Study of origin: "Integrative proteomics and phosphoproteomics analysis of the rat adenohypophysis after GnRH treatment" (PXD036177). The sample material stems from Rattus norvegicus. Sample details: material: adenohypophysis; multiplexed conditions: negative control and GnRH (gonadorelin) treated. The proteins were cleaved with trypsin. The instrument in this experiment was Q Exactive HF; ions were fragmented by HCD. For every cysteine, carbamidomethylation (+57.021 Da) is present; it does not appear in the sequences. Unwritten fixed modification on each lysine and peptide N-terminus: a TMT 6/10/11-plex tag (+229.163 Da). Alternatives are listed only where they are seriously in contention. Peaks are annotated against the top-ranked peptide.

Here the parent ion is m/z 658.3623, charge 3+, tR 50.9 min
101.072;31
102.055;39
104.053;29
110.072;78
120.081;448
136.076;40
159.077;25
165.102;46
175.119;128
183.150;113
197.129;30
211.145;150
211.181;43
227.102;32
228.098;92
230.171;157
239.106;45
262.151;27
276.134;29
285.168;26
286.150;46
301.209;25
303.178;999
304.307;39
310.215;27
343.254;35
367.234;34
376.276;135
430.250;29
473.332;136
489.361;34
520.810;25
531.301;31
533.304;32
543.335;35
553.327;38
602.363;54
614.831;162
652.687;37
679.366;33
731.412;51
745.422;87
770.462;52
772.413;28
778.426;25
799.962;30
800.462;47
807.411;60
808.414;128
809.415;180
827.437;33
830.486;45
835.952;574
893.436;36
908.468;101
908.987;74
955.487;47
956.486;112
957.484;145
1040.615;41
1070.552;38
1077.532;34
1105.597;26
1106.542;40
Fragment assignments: 303.18 = y2+, 835.95 = b13++, 614.83 = b9++, 230.17 = whole tag, 175.12 = y1+, 745.42 = y6+, 110.07 = H immonium, 770.46 = b5+, 286.15 = y2-NH3+, 102.06 = E immonium, 652.69 = precursor-NH3+++, 543.34 = b3+, 827.44 = b13-NH3++, 101.07 = Q immonium, 430.25 = b2+, 772.41 = y13++, 285.17 = y2-H2O+, 301.21 = b1+
Peptide call: AEIINHLADLLTDQR plus a sodium ion in place of a proton (+21.982 Da), site not determined, 90%
From protein: Delta-1-pyrroline-5-carboxylate synthase (Aldh18a1, A0A8I6AAN3)
Residues: 386-400
Precursor neutral mass: 1972.065 Da